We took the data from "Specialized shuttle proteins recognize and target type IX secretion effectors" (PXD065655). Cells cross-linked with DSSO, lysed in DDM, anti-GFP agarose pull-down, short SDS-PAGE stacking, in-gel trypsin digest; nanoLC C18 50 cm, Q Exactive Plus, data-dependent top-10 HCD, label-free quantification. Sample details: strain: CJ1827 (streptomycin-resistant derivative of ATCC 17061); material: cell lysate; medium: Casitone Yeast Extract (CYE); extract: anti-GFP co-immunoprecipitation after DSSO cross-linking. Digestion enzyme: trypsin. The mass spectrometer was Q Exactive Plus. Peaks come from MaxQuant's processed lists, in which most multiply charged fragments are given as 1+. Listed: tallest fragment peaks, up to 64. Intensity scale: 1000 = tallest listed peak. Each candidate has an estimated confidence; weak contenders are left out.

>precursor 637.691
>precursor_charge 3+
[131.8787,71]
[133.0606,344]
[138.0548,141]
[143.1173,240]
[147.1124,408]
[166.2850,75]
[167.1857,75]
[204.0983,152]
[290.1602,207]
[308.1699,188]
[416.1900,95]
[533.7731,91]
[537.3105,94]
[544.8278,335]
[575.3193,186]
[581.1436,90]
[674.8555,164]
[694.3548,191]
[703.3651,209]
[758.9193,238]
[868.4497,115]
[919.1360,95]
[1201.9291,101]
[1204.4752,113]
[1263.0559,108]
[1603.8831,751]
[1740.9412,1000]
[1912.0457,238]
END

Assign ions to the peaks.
{"y1": 147.1124, "y9++": 544.8278, "y12++": 758.9193, "y13": 1603.8831, "y14": 1740.9412, "b3": 308.1699, "b6": 694.3548, "b9++": 533.7731, "b12++": 703.3651, "b3-H2O": 290.1602, "a2": 143.1173}

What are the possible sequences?
GIHSLWESRLPELFVK
Reliability: near certain